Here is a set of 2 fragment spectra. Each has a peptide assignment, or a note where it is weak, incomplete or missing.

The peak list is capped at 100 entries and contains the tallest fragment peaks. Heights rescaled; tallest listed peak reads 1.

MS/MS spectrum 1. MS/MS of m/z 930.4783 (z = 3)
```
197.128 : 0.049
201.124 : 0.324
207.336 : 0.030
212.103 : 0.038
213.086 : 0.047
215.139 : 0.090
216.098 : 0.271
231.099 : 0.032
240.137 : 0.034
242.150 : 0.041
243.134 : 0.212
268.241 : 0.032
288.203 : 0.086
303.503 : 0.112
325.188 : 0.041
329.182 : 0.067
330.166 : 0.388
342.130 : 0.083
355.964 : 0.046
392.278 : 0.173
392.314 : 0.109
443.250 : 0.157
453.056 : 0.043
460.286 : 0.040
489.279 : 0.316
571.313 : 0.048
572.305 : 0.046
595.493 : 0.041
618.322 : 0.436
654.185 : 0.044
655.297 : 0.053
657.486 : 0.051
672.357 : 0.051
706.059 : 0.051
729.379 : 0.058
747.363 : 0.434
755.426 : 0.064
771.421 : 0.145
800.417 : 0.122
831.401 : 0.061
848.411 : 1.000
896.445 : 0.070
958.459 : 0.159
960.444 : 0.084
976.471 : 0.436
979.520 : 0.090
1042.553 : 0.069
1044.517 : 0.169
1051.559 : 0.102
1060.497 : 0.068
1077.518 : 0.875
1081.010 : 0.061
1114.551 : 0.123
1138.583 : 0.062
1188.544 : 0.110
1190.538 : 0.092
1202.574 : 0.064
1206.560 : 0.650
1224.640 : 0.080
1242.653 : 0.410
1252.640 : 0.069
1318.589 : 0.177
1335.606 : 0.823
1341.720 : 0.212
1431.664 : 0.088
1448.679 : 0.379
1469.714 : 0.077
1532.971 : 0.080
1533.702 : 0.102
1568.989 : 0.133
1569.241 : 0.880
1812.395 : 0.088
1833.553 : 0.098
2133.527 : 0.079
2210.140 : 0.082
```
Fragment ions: 201.124 b2, 213.086 TE-H2O internal, 215.139 LE-CO internal, 231.099 TE internal, 242.150 LQ internal, 243.134 LE internal, 288.203 y2, 330.166 b3, 443.250 b4, 489.279 y4, 571.313 b5, 618.322 y5, 747.363 y6, 848.411 y7, 958.459 y8-H2O, 976.471 y8, 1060.497 y9-NH3, 1077.518 y9, 1188.544 y10-H2O, 1206.560 y10, 1224.640 b11-H2O, 1242.653 b11, 1335.606 y11, 1341.720 b12, 1431.664 y12-NH3, 1448.679 y12
Rank 1: SLELQKTELEAVLEETQTEESNLR (confidence 75%)

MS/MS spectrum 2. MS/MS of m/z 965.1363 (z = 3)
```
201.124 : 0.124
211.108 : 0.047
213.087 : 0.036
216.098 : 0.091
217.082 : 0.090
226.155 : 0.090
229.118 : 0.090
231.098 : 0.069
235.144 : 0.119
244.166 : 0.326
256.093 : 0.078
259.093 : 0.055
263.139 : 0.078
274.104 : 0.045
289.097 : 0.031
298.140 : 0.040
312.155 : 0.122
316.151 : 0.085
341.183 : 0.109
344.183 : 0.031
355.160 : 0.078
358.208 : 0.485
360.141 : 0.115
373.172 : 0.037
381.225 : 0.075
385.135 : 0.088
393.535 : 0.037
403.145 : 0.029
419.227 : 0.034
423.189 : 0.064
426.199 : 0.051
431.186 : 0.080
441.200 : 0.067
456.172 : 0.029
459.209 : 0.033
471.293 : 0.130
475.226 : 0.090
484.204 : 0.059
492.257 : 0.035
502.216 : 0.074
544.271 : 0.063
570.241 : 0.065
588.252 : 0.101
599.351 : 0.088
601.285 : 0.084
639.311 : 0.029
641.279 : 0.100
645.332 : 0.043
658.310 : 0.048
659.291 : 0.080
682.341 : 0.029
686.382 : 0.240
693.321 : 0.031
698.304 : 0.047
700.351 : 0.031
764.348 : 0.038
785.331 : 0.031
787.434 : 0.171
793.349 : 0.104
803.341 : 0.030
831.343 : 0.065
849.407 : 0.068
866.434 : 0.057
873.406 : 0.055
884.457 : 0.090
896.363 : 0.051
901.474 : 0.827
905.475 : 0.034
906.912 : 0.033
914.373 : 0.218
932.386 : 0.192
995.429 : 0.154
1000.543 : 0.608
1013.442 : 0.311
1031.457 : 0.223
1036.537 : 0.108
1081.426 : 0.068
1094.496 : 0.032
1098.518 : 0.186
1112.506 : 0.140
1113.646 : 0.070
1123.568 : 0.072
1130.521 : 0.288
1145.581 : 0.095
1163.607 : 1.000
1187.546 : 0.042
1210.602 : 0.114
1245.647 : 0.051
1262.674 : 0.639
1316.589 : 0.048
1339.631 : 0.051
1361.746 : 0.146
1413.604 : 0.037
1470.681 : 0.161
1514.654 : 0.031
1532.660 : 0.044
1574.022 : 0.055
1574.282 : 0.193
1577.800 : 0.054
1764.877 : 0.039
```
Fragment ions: 201.124 a2, 211.108 b2-H2O, 213.087 TE-H2O internal, 216.098 NT internal, 217.082 DT internal, 226.155 y2-H2O, 229.118 b2, 231.098 TE internal, 235.144 VY-CO internal, 244.166 y2, 256.093 GDT-H2O internal, 259.093 EE internal, 263.139 VY internal, 274.104 GDT internal, 298.140 DTV-H2O internal, 312.155 b3-H2O, 316.151 DTV internal, 341.183 y3-NH3, 358.208 y3, 360.141 TEE internal, 373.172 GDTV internal, 403.145 GESE internal, 431.186 NTSQ internal, 441.200 b4-H2O, 459.209 b4, 471.293 y4, 492.257 y9-NH3^2, 570.241 b5-H2O, 588.252 b5, 599.351 y5, 641.279 b6-H2O, 659.291 b6, 686.382 y6, 698.304 b7-H2O, 787.434 y7, 803.341 a8, 831.343 b8, 901.474 y8, 914.373 b9-H2O, 932.386 b9, 1000.543 y9, 1013.442 b10-H2O, 1031.457 b10, 1112.506 b11-H2O, 1130.521 b11, 1163.607 y10, 1187.546 b12, 1245.647 y11-NH3, 1262.674 y11, 1316.589 b13, 1361.746 y12, 1514.654 b15-H2O, 1532.660 b15
Rank 1: EVTEEAGDTVVGESEVVYVNTSQINPK (confidence 75%)

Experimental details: Sample origin: Schistosoma mansoni. The sample: material: esophageal fragment; time: adult, 45 days after mouse infection. Digest: trypsin.